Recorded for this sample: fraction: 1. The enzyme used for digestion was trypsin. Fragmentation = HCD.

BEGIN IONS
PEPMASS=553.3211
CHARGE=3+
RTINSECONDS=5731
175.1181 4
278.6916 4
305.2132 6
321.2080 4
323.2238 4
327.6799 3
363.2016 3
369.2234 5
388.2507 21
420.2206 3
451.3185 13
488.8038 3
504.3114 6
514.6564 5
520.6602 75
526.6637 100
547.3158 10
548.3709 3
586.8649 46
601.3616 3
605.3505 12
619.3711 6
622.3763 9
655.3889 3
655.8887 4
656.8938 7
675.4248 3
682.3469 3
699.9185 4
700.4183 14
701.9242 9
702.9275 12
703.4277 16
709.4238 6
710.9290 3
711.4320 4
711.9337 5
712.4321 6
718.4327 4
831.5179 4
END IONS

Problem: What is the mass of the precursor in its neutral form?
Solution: 1656.941 Da, the result of (m/z minus 1.00728) times 3.

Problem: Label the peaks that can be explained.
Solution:
m/z 175.1181: y1
m/z 305.2132: whole tag
m/z 369.2234: y3
m/z 488.8038: y8++
m/z 520.6602: prec-H3PO4+++
m/z 547.3158: prec-H2O+++
m/z 586.8649: y10++
m/z 605.3505: y5-NH3
m/z 622.3763: y5
m/z 682.3469: b3
m/z 712.4321: b4-H3PO4
m/z 718.4327: y6-NH3
m/z 831.5179: y7-NH3

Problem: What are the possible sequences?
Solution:
1. [TMTpro]-T[Phospho]PVQLLPRPPR: 0.99

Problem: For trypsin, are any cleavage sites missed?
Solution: No, none.

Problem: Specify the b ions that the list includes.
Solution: b3.

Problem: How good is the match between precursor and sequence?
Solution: The theoretical m/z is 553.3206, which gives an error of +0.8 ppm.

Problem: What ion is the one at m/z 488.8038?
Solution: m/z 488.8038 = y8++; the last 8 residues (QLLPRPPR), charge 2+.